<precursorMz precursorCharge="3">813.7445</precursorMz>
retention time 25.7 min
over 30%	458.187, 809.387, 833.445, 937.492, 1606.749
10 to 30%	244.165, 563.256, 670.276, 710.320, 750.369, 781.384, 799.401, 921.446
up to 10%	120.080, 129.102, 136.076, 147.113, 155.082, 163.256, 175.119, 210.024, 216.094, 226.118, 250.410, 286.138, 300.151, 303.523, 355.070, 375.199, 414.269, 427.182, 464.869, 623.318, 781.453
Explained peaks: 147.113 -> y1, 375.199 -> y3, 623.318 -> y5, 833.445 -> y7, 563.256 -> b4, 710.320 -> b5, 809.387 -> b6, 937.492 -> b7, 1606.749 -> b14, 129.102 -> y1-H2O, 155.082 -> internal PG, 120.080 -> imm. F, 136.076 -> imm. Y
ID: RYQDFVKPGSANQDPIFTNNK
Match confidence: 0.90
Runners-up: -
Calculated monoisotopic mass: 2438.1979 Da; Precursor error: +5.7 ppm; Explained intensity: 66%; Order not fixed by the main ion series: R1-D4, P8-D14, P15-I16, F17-T18

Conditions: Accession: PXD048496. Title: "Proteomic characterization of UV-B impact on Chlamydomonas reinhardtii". Organism(s): Chlamydomonas reinhardtii. The sample: material: cells, membrane-enriched pellet; treatment: UV-B; time: 16 h; medium: High Salt Medium. Enzyme: trypsin. Data were collected on Q Exactive HF.